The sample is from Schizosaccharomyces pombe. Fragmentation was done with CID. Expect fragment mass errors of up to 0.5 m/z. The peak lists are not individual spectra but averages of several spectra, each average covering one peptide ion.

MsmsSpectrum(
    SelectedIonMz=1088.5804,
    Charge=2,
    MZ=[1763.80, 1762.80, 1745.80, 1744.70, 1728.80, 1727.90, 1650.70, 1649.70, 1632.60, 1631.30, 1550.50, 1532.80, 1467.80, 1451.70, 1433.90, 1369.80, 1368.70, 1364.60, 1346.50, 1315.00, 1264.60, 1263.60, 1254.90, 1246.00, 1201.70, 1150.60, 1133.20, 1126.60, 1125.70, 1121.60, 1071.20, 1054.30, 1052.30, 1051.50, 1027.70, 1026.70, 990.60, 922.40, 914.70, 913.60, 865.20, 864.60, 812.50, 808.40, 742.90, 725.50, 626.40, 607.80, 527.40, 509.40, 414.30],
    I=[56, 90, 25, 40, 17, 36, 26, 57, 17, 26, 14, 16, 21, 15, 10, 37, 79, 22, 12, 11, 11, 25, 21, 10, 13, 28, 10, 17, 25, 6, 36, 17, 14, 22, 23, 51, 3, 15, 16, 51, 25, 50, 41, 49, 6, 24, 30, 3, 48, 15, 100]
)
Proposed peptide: ADFDPYVNEVLTSVVLPGLK
Estimated confidence: 0.99
Modifications: none
Chemical formula: C101H158N22O31
Residues whose order the peaks leave open: A1-D4, P5-Y6, P17-K20
Fragment annotation: 414.30: y4, 509.40: y5-H2O, 527.40: y5, 626.40: y6, 725.50: y7, 808.40: b7, 812.50: y8, 864.60: y16(2+), 913.60: y9, 914.70: y9 isotope, 922.40: b8, 1026.70: y10, 1027.70: y10 isotope, 1051.50: b9, 1052.30: b9 isotope, 1125.70: y11, 1126.60: y11 isotope, 1150.60: b10, 1254.90: y12, 1263.60: b11, 1264.60: b11 isotope, 1364.60: b12, 1368.70: y13, 1369.80: y13 isotope, 1451.70: b13, 1467.80: y14, 1532.80: b14-H2O, 1649.70: b15, 1650.70: b15 isotope, 1727.90: y16, 1728.80: y16 isotope, 1762.80: b16, 1763.80: b16 isotope